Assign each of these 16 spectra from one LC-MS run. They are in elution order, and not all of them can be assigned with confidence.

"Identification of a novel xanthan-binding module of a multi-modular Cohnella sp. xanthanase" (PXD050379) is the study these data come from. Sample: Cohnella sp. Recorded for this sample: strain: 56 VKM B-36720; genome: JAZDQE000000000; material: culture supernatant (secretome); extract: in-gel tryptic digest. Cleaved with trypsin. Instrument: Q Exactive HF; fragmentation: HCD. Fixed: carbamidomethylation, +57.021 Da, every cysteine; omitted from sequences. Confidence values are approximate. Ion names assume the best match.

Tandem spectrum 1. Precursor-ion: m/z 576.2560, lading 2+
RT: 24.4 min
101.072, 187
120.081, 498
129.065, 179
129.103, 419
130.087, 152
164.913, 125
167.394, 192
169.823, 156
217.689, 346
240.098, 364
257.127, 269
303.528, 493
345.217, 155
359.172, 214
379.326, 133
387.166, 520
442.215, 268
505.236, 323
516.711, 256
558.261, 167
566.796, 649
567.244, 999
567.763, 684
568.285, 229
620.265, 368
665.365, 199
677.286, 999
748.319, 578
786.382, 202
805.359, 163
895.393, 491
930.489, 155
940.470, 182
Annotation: nothing assigned
Assignment: unidentified
Measured neutral mass: 1150.497 Da

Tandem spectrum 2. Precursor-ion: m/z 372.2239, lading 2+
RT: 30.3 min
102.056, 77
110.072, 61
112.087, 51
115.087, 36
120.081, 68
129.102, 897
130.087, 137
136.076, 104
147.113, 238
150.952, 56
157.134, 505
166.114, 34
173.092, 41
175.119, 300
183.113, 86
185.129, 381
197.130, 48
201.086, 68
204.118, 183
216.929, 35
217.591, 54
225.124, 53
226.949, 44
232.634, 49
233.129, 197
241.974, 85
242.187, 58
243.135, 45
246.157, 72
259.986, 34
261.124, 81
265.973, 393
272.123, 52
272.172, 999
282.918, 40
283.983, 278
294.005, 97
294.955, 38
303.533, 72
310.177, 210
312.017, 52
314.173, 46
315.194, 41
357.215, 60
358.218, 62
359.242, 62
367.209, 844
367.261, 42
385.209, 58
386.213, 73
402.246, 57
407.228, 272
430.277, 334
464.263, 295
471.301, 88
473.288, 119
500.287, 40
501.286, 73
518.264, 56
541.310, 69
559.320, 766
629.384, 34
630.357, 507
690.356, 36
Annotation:
175.119 y1
246.157 y2
359.242 y3
430.277 y4
559.320 y5
630.357 y6
185.129 b2
314.173 b3
385.209 b4
541.310 y5-18
157.134 a2
357.215 a4
272.123 int. AEA
102.056 imm. E
112.087 imm. R-17
Assignment: LAEAIAR (confidence 95%)
Backbone bonds with an ion: 6 of 6; Protein match: Ribose-phosphate pyrophosphokinase (prs, A0ABT6TRF6); Measured neutral mass: 742.433 Da

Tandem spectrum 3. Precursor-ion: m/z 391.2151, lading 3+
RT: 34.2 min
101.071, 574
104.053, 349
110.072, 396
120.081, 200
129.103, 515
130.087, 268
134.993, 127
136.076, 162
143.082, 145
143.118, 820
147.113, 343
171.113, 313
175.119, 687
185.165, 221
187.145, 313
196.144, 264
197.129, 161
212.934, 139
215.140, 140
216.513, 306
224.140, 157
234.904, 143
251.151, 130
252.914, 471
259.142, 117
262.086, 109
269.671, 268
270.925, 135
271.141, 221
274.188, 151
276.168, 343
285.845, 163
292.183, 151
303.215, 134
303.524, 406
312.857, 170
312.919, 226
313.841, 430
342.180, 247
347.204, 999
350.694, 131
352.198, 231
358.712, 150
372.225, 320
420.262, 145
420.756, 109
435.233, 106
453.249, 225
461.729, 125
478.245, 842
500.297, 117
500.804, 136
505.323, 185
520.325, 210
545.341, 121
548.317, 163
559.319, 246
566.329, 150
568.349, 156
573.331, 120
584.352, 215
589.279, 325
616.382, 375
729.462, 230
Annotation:
175.119 y1
276.168 y2
347.204 y3
478.245 y4
215.140 b2
352.198 b3
453.249 b4
566.329 b5
259.142 y2-17
589.279 y5-17
197.129 b2-18
435.233 b4-18
548.317 b5-18
187.145 a2
101.071 imm. Q
104.053 imm. M
110.072 imm. H
Assignment: TIHTLQMATR (confidence 99%)
Backbone bonds with an ion: 8 of 9; Protein match: Glutamate synthase large subunit (gltB, A0ABT6TBD1); Measured neutral mass: 1170.623 Da

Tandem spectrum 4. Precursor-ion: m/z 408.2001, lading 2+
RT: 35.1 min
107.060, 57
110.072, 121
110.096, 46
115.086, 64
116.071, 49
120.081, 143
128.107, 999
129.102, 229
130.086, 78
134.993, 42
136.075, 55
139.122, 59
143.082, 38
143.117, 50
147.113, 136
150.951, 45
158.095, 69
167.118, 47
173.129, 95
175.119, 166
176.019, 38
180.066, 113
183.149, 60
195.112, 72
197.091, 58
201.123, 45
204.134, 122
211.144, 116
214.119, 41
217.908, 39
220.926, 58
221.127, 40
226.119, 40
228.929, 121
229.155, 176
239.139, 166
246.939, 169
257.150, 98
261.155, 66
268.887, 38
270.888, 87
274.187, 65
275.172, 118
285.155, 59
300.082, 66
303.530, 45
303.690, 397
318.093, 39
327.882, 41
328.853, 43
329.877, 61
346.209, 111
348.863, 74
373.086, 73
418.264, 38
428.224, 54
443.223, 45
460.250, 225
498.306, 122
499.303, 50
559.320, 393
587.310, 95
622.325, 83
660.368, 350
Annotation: nothing assigned
Assignment: unassigned
Measured neutral mass: 814.386 Da

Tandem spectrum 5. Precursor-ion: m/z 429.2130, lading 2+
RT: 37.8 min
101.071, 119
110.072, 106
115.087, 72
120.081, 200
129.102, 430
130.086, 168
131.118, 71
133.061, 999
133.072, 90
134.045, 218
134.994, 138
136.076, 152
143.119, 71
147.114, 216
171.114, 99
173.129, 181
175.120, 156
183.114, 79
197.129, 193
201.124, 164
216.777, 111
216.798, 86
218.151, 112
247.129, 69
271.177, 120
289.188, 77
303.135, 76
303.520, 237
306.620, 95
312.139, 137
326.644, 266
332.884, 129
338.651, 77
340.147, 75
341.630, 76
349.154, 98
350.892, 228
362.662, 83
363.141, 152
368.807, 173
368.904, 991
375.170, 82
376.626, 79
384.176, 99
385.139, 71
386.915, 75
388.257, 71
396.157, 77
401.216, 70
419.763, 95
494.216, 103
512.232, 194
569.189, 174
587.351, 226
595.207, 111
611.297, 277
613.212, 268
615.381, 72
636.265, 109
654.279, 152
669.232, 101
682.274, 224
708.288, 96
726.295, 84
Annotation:
134.045 y1
247.129 y2
340.147 b3
512.232 b5
611.297 b6
494.216 b5-18
110.072 imm. H
Assignment: AHMTAVLD (confidence 60%)
Measured neutral mass: 856.411 Da

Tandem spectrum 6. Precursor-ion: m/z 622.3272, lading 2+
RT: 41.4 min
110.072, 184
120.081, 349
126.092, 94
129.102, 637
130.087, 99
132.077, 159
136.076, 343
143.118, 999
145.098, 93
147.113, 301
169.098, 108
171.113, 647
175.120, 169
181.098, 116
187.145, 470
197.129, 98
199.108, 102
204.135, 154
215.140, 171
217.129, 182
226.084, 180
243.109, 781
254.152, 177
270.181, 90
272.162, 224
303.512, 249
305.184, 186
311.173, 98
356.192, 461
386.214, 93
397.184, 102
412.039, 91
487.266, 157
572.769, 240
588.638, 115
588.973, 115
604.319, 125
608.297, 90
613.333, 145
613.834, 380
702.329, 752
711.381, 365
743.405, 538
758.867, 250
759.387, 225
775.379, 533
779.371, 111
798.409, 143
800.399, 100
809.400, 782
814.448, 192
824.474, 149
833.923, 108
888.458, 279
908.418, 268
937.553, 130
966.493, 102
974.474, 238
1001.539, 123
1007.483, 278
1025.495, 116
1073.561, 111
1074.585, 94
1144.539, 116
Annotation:
175.120 y1
743.405 y6
814.448 y7
974.474 y8
1073.561 y9
171.113 b2
270.181 b3
711.381 b7
143.118 a2
613.333 precursor-18^2+
Assignment: GLVCAPITQER (confidence 85%)
Backbone bonds with an ion: 6 of 10; Protein match: Riboflavin biosynthesis protein RibBA (ribBA, A0ABT6TF39); Measured neutral mass: 1242.640 Da

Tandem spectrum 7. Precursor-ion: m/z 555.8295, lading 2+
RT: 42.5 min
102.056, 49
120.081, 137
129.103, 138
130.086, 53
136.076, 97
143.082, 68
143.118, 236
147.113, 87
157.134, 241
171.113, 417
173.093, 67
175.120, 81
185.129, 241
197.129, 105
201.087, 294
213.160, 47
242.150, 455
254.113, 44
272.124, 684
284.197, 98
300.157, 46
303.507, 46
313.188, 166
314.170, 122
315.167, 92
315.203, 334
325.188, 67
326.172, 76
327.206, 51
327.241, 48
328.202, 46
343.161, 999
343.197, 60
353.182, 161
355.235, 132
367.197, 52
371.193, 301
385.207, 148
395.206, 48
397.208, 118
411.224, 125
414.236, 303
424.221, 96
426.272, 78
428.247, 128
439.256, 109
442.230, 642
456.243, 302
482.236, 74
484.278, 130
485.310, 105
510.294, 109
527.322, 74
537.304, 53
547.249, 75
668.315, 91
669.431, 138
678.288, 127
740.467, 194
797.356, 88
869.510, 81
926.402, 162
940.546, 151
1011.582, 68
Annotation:
147.113 y1
315.203 y3
485.310 y5
940.546 y9
527.322 y10^2+
171.113 b2
129.103 y1-18
130.086 y1-17
143.118 a2
102.056 imm. E
Assignment: GIVLNEGIPAK (confidence 70%)
Measured neutral mass: 1109.644 Da

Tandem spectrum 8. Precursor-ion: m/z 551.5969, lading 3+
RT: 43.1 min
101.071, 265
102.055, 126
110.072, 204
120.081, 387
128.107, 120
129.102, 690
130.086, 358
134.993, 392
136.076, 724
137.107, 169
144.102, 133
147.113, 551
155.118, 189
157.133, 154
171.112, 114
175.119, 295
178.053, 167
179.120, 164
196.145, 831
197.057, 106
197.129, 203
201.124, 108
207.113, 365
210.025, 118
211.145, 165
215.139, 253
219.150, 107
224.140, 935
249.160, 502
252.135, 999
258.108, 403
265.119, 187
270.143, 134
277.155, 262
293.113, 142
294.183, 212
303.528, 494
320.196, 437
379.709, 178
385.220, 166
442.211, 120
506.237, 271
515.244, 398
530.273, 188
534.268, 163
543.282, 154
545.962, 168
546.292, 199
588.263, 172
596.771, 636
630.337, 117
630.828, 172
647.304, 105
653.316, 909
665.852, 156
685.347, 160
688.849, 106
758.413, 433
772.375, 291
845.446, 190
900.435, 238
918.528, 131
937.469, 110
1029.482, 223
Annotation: nothing assigned
Assignment: unassigned
Measured neutral mass: 1651.769 Da

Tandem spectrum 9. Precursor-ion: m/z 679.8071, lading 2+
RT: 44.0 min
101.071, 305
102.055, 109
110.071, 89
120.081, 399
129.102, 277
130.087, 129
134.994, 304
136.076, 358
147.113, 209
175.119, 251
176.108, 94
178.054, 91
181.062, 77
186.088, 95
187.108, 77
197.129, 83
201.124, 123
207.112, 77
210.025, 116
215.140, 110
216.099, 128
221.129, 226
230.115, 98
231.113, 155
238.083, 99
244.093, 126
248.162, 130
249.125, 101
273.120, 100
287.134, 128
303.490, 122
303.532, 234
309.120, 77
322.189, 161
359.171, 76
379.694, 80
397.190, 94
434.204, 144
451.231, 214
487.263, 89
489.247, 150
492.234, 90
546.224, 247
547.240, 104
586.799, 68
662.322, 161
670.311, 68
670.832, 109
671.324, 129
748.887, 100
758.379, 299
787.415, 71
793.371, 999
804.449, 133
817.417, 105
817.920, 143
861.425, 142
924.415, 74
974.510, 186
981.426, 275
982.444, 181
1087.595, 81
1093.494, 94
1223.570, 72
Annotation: nothing assigned
Assignment: no confident match
Measured neutral mass: 1357.600 Da

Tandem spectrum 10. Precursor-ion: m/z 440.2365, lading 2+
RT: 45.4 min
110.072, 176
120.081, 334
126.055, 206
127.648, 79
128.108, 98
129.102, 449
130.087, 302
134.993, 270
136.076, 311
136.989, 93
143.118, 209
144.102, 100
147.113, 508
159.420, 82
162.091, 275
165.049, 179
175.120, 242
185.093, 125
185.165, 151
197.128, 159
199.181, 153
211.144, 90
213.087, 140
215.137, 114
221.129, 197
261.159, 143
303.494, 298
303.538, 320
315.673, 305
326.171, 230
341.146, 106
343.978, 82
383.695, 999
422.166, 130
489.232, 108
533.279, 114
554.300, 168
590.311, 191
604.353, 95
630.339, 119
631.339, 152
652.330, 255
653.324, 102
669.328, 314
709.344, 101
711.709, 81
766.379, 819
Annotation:
147.113 y1
554.300 y4
669.328 y5
766.379 y6
383.695 y6^2+
211.144 b2
326.171 b3
129.102 y1-18
130.087 y1-17
489.232 int. PDLY
136.076 imm. Y
Assignment: IPDLYMK (confidence 55%)
Measured neutral mass: 878.458 Da

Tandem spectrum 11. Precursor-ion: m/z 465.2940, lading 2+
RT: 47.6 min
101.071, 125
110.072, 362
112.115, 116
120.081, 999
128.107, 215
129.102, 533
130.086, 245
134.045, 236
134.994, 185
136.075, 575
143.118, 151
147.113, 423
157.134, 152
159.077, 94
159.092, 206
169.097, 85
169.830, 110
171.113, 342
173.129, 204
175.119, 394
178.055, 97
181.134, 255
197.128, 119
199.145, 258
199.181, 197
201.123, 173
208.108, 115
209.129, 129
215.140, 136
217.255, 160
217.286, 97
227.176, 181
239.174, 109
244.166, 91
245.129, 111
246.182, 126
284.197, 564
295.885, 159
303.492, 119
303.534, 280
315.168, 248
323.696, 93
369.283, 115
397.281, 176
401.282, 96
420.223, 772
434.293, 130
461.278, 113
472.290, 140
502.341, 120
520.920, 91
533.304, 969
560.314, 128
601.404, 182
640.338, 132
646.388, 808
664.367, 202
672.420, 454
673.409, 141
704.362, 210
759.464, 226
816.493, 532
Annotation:
175.119 y1
420.223 y4
533.304 y5
646.388 y6
323.696 y6^2+
816.493 y8
171.113 b2
284.197 b3
397.281 b4
143.118 a2
369.283 a4
Assignment: IGIILGSTR (confidence 95%)
Backbone bonds with an ion: 6 of 8; Measured neutral mass: 928.573 Da

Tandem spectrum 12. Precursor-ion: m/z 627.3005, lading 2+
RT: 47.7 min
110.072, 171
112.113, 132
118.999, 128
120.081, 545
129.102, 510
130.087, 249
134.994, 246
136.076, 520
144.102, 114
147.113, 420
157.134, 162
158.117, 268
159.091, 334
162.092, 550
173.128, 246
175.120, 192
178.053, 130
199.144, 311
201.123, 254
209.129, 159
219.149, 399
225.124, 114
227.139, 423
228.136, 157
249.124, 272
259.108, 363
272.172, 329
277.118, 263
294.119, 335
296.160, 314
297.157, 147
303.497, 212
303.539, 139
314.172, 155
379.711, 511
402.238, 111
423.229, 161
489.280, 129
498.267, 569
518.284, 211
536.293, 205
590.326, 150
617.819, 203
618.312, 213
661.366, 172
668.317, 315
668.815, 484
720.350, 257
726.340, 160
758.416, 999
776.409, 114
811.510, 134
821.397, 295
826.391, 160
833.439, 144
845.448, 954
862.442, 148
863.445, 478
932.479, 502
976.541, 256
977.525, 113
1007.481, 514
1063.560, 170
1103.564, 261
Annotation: nothing assigned
Assignment: no reliable match
Measured neutral mass: 1252.586 Da

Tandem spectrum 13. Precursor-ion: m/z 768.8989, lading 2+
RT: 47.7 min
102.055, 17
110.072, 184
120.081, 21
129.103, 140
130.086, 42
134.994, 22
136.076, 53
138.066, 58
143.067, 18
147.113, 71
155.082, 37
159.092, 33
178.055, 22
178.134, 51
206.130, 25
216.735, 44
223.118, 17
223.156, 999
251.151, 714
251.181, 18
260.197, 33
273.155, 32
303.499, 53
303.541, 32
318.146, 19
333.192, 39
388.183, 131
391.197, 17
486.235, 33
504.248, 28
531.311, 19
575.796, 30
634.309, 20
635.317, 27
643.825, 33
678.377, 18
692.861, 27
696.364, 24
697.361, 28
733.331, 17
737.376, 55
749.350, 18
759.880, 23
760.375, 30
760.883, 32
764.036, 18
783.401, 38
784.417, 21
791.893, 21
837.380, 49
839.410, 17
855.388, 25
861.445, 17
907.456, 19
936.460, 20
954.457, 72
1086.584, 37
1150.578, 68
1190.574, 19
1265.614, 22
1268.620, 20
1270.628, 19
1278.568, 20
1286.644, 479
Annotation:
147.113 y1
333.192 y2
783.401 y6
1286.644 y11
643.825 y11^2+
251.151 b2
129.103 y1-18
130.086 y1-17
635.317 y11-17^2+
223.156 a2
155.082 int. PG
318.146 int. PGY
504.248 int. PGYSV
110.072 imm. H
136.076 imm. Y
159.092 imm. W
Assignment: HIPGYSVSTYVWK (confidence 65%)
Measured neutral mass: 1535.783 Da

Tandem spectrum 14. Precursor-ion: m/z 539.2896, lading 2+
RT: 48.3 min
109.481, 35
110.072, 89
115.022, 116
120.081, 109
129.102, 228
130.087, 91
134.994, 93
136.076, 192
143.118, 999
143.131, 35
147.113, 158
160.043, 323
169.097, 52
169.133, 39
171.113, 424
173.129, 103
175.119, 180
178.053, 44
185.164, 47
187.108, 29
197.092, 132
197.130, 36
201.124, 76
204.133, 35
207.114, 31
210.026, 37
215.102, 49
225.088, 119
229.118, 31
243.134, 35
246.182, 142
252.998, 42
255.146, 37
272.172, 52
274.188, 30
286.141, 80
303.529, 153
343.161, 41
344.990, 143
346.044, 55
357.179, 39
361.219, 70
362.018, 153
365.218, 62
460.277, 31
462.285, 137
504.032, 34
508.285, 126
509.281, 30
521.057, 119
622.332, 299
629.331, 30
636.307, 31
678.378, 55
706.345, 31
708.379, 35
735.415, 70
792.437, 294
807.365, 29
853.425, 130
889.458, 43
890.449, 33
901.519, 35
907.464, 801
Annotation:
175.119 y1
274.188 y2
622.332 y5
792.437 y7
907.464 y8
171.113 b2
286.141 b3
357.179 b4
889.458 y8-18
143.118 a2
343.161 int. GDAV
136.076 imm. Y
Assignment: IGDAVYNAVR (confidence 70%)
Measured neutral mass: 1076.565 Da

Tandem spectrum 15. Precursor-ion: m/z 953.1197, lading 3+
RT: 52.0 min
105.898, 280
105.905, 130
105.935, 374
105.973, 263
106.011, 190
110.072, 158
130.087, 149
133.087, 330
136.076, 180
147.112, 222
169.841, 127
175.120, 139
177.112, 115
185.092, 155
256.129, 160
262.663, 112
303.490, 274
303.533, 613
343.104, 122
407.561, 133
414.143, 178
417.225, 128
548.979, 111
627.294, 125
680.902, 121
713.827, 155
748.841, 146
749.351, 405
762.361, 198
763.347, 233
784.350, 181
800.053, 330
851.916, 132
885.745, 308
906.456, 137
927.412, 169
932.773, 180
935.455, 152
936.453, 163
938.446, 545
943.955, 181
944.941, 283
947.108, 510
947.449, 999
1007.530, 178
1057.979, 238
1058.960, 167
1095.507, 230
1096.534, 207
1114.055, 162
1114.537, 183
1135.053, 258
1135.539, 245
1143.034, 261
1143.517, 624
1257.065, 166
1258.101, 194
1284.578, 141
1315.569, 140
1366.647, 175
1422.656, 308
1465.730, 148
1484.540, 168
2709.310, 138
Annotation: nothing assigned
Assignment: no peptide assigned
Measured neutral mass: 2856.337 Da

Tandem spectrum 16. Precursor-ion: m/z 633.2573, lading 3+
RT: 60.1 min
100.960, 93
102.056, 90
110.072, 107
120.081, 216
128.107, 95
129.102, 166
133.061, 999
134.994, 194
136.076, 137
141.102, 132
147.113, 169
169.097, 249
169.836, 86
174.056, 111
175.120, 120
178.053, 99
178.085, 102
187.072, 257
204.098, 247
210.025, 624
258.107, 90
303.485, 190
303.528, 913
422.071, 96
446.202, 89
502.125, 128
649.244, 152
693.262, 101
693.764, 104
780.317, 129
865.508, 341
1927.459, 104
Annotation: nothing assigned
Assignment: no peptide assigned
Measured neutral mass: 1896.750 Da